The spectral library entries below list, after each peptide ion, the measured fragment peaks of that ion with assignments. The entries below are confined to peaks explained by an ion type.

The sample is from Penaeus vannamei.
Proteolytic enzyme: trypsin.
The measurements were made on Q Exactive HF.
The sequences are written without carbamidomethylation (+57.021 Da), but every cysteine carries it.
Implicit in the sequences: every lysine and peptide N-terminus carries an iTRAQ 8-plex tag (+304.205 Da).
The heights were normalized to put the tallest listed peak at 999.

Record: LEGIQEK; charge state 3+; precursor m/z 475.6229
```
101.071 : 145 [immonium Q]
102.055 : 120 [immonium E]
305.209 : 281 [cleaved tag]
345.706 : 181 [y3-H2O 2+]
418.294 : 355 [b1]
451.315 : 570 [y1]
519.343 : 79 [a2]
547.334 : 439 [b2]
562.346 : 105 [y2-H2O]
580.358 : 246 [y2]
604.358 : 999 [b3]
689.446 : 89 [a4]
691.390 : 139 [y3-NH3]
708.421 : 61 [y3]
717.444 : 140 [b4]
```
Posterior probability: 95%